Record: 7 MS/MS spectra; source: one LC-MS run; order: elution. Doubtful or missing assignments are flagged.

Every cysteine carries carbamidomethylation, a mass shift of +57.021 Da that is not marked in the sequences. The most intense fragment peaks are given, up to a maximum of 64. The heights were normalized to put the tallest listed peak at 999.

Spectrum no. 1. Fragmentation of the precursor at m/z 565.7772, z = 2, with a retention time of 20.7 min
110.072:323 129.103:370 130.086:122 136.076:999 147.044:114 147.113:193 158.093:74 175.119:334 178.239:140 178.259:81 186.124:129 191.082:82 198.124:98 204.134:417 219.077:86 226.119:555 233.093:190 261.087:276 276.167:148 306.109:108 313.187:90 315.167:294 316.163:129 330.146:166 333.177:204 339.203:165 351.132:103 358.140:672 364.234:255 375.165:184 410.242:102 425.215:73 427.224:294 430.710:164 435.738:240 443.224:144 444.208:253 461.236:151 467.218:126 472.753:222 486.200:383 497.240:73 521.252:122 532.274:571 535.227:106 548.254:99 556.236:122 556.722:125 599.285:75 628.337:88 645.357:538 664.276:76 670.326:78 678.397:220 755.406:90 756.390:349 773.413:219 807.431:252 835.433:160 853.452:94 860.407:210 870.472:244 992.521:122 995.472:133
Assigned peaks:
129.103 y1-18
130.086 y1-17
136.076 imm(Y)
147.113 y1
186.124 y2-18
198.124 int. PQ-28
204.134 y2
226.119 int. PQ
233.093 a2
261.087 b2
313.187 int. QLA
315.167 y3-18
330.146 a3
333.177 y3
339.203 int. PQL
358.140 b3
410.242 int. PQLA
427.224 y8-17^2
435.738 y8^2
443.224 y4-18
444.208 y4-17
461.236 y4
486.200 b4
532.274 y5
599.285 b5
628.337 y6-17
645.357 y6
670.326 b6
755.406 y7-18
756.390 y7-17
773.413 y7
870.472 y8
Best hit: YN[-17.0265]PQLAQEGK 0.75; else something unlisted 0.25
Neutral mass: 1129.540 Da

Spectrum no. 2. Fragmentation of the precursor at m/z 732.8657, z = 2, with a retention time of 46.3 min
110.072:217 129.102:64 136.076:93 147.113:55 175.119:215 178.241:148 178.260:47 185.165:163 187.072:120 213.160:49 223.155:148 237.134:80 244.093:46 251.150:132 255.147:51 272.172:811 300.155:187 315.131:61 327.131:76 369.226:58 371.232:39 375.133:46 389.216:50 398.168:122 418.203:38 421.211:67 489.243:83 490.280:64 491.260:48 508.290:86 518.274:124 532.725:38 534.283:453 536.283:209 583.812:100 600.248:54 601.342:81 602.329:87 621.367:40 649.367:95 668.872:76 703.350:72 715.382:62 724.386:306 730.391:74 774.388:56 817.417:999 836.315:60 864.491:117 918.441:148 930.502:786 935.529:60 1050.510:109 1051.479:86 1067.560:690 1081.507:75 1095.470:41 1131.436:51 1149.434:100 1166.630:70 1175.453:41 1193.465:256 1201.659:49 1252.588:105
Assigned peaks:
129.102 y1-18
136.076 imm(Y)
147.113 y1
185.165 a2
213.160 b2
389.216 y3
703.350 y5
774.388 y6
918.441 y8
1081.507 y9
1252.588 y11
Best hit: LVGNYGSAWQNQK 0.90
Formula: C65H97N19O20 | Neutral mass: 1463.717 Da

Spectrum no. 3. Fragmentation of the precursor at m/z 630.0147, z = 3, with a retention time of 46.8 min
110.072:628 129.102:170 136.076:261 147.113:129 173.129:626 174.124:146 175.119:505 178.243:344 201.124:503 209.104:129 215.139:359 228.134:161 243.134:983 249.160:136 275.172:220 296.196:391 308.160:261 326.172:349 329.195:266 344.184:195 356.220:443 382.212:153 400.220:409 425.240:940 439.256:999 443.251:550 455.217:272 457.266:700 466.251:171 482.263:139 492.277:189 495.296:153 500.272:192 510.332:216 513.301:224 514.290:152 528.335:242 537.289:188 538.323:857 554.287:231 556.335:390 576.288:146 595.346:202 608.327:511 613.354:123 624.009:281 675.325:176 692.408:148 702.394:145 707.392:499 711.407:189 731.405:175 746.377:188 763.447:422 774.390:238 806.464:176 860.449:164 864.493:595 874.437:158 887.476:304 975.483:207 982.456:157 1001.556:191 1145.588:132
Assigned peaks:
110.072 imm(H)
136.076 imm(Y)
173.129 a2
175.119 y1
201.124 b2
492.277 y8-18^2
554.287 b10-18^2
624.009 precursor-18^3
675.325 b6
692.408 y5
702.394 y12-18^2
711.407 y12^2
763.447 y6
774.390 b7
864.493 y7
887.476 b8
1001.556 y8
Best hit: SIEHHAVLHTAQYLLR 0.99
Formula: C85H134N26O23 | Neutral mass: 1887.022 Da

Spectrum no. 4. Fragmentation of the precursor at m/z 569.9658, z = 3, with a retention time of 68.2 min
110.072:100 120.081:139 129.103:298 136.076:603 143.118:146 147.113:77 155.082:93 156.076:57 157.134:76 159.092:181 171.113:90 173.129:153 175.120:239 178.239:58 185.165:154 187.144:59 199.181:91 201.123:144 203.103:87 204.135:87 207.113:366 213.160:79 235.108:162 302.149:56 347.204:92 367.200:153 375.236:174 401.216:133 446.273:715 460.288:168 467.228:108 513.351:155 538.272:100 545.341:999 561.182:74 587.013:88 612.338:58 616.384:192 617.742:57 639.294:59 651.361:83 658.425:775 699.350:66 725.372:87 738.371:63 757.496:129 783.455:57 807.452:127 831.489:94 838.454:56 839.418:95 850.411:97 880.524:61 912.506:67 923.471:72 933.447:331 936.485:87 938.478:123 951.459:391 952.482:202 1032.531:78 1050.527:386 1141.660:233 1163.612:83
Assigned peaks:
110.072 imm(H)
120.081 imm(F)
155.082 b2
175.120 y1
302.149 b3
367.200 y6-17^2
401.216 b4
538.272 y4
651.361 y5
807.452 y7
936.485 y8
1032.531 y9-17
1163.612 y10
Best hit: PGFVGSNIEGVLHPER 0.90
Formula: C76H118N22O23 | Neutral mass: 1706.876 Da

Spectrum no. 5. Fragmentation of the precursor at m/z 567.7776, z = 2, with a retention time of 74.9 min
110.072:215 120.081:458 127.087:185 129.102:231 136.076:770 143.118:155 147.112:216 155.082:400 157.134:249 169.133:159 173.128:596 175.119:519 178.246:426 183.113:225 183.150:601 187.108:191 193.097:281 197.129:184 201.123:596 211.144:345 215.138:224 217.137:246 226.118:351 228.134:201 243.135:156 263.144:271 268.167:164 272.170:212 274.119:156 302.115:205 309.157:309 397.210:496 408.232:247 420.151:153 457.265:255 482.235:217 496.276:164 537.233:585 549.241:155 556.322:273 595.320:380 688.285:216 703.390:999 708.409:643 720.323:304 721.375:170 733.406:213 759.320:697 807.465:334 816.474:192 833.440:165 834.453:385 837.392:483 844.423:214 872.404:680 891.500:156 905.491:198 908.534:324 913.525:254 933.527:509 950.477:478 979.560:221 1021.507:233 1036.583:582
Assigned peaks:
110.072 imm(H)
136.076 imm(Y)
263.144 y2
688.285 b6
759.320 b7
872.404 b8
Best hit: HYQAMGALML 0.35; else something unlisted 0.65
Neutral mass: 1133.541 Da

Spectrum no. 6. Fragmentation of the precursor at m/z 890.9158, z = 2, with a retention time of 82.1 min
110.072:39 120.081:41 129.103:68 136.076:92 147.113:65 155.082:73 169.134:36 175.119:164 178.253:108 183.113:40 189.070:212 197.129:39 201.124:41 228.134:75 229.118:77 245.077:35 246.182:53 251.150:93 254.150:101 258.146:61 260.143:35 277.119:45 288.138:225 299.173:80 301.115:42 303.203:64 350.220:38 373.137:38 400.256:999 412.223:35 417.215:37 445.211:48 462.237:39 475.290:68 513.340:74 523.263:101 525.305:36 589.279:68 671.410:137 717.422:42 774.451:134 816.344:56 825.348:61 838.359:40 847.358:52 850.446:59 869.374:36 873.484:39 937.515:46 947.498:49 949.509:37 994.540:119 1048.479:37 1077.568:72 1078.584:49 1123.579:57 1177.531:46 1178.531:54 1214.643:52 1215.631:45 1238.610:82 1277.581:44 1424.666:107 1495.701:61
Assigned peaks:
120.081 imm(F)
175.119 y1
201.124 a2
229.118 b2
589.279 y5
Best hit: VEFEVEDELTPGEMR selected as M+1 0.25; else something unlisted 0.75
Neutral mass: 1779.817 Da (M+1 peak)

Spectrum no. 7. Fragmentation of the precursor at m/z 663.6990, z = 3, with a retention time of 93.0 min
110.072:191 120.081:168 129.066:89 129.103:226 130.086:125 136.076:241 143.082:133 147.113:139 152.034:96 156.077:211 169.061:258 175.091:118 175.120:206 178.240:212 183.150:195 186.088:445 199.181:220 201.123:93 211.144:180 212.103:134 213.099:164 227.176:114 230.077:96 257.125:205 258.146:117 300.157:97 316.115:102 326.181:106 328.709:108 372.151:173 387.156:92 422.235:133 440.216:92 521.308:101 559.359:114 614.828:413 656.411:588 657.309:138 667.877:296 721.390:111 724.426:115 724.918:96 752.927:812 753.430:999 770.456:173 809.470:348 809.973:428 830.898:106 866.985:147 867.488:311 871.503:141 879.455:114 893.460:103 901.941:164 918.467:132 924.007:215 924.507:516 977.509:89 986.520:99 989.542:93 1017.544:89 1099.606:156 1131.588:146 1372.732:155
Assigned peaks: no ion series assigned
Best hit: none found
Neutral mass: 1988.075 Da

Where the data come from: Source species: Moorella thermoacetica ATCC 39073. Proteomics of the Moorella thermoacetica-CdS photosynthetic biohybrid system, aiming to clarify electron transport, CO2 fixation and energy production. Digestion enzyme: trypsin. Spectra were acquired by HCD fragmentation; the instrument was Orbitrap Fusion Lumos.